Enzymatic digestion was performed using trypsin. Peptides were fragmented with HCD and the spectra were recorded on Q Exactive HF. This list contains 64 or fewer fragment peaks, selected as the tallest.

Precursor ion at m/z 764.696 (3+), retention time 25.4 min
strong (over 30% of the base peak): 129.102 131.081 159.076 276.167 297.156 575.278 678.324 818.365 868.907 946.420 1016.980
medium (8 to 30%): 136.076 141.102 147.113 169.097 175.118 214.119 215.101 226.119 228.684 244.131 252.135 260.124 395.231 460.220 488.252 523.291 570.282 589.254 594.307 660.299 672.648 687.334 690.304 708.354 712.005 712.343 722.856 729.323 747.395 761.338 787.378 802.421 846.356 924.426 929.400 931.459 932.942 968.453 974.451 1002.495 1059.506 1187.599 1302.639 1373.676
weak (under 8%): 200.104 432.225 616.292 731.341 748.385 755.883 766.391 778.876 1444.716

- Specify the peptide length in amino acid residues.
  Residues: 22.

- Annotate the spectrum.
  y1 +R 175.118, y2 +T 276.167, y4 +PD 488.252, y5 +S 575.278, y6 +D 690.304, y7 +A 761.338, y8 +G 818.365, y9 +Q 946.420, y10 +I 1059.506, y11 +K 1187.599, y11++ 594.307, y12 +D 1302.639, y13 +A 1373.676, y13++ 687.334, y14 +A 1444.716, y14++ 722.856, y15++ +E 787.378, y16++ +Y 868.907, y17++ +Q 932.942, y18++ +A 968.453, y19++ +P 1016.980, y20+++ +T 712.005, b2 +SA 159.076, b3 +T 260.124, y9-NH3 929.400, y13-H2O++ 678.324, y17-NH3++ 924.426, a2 131.081, PA-CO internal 141.102, PA internal 169.097, AQ internal 200.104, DK internal 244.131, PAQ internal 297.156, PAQY internal 460.220, PAQYEA internal 660.299, imm Y 136.076, y20+++ isotope 712.343

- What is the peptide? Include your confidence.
  - SATPAQYEAADKIQGADSPDTR, 99%